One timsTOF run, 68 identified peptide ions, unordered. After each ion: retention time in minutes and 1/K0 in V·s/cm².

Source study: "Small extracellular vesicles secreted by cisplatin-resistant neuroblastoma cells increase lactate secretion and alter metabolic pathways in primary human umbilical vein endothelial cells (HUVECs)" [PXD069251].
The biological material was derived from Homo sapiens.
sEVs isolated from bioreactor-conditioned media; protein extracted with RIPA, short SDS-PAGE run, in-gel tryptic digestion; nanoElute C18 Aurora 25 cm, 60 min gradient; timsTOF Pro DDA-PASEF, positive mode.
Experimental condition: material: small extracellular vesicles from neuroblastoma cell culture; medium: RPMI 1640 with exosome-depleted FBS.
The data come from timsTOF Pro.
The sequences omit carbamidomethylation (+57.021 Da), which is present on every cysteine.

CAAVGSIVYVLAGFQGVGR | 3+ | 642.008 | 56.2 min | 0.897
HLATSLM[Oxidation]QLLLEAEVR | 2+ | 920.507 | 47.4 min | 1.130
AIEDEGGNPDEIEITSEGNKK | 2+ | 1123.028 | 22.2 min | 1.176
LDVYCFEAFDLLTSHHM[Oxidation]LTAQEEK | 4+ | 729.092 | 46.9 min | 0.949
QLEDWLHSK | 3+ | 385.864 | 25.2 min | 0.716
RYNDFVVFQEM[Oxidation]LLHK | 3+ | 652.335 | 37.2 min | 0.903
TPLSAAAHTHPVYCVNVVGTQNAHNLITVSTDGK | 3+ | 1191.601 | 34.1 min | 1.143
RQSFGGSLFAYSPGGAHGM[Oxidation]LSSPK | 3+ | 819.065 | 29.1 min | 1.046
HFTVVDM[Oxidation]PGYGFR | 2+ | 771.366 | 27.6 min | 1.018
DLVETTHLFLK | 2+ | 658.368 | 37.9 min | 0.979
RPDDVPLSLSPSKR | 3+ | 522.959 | 18.7 min | 0.846
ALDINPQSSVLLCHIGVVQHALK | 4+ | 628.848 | 42.0 min | 0.883
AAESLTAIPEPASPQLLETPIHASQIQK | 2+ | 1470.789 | 42.0 min | 1.354
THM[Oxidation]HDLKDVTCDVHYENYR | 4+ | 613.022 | 18.0 min | 0.866
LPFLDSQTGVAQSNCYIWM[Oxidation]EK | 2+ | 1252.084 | 45.4 min | 1.273
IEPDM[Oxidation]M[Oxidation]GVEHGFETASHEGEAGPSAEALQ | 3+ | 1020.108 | 29.9 min | 1.022
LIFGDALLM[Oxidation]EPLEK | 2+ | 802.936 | 48.7 min | 1.067
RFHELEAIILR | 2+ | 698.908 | 30.5 min | 0.997
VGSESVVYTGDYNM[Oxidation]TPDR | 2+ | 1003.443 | 23.8 min | 1.105
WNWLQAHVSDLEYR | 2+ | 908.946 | 40.2 min | 1.117
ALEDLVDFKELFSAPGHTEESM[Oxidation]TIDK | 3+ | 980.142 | 47.8 min | 1.069
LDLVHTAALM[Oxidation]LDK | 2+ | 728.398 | 35.7 min | 1.021
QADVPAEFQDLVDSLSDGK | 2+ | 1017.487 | 54.6 min | 1.163
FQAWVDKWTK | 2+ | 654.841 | 29.5 min | 0.957
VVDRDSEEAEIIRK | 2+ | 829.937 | 14.2 min | 1.028
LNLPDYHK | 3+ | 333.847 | 18.8 min | 0.684
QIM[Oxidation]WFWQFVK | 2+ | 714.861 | 53.8 min | 0.984
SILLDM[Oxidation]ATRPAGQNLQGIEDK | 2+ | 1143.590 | 31.3 min | 1.231
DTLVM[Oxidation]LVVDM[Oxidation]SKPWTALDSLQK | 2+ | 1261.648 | 55.0 min | 1.337
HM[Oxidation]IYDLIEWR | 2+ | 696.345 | 38.2 min | 0.974
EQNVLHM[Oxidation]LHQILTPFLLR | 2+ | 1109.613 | 52.4 min | 1.262
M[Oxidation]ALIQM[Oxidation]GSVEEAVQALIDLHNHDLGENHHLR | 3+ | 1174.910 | 46.1 min | 1.158
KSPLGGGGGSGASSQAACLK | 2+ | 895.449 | 13.8 min | 1.084
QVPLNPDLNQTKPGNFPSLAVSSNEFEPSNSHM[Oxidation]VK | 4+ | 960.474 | 37.8 min | 1.124
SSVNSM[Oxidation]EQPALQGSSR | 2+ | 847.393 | 13.4 min | 1.029
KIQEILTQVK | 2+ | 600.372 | 21.7 min | 0.913
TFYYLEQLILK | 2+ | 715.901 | 53.3 min | 1.005
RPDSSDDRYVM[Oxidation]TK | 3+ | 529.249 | 9.5 min | 0.799
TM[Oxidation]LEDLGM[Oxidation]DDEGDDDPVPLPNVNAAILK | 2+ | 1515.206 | 48.7 min | 1.378
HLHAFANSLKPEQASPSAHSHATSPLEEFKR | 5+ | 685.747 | 21.5 min | 0.951
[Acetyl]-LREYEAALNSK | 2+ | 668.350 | 25.8 min | 0.957
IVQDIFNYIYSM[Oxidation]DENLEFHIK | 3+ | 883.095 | 54.6 min | 1.048
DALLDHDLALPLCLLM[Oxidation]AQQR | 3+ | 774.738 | 55.4 min | 1.015
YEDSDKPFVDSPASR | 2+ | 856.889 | 18.0 min | 1.038
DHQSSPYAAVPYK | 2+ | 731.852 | 19.2 min | 0.976
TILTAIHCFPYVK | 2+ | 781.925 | 38.6 min | 1.095
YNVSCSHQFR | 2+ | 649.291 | 12.3 min | 0.938
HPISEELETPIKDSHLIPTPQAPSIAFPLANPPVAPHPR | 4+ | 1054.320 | 44.3 min | 1.231
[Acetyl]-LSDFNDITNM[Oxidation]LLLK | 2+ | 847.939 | 54.6 min | 1.060
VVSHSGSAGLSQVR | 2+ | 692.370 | 10.9 min | 0.981
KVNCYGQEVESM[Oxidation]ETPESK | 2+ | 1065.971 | 14.3 min | 1.134
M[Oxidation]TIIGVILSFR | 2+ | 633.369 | 57.5 min | 0.930
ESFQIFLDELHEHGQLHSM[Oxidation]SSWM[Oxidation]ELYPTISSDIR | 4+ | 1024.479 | 49.0 min | 1.001
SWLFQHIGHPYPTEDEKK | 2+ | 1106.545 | 27.7 min | 1.193
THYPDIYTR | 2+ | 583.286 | 26.5 min | 0.886
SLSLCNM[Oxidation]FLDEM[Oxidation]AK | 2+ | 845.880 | 35.9 min | 1.057
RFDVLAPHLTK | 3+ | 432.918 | 23.6 min | 0.760
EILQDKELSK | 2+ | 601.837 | 15.3 min | 0.914
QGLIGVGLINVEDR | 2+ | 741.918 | 42.7 min | 1.030
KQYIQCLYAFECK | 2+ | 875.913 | 31.2 min | 1.079
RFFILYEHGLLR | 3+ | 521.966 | 36.0 min | 0.805
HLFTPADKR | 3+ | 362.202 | 10.1 min | 0.694
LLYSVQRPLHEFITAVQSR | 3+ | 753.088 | 41.2 min | 0.939
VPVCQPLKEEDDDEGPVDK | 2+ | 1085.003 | 20.9 min | 1.156
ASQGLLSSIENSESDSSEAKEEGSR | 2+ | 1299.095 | 28.0 min | 1.294
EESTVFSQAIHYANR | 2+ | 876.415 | 30.2 min | 1.090
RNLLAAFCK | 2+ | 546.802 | 25.9 min | 0.861
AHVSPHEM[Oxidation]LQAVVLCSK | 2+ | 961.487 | 21.0 min | 1.170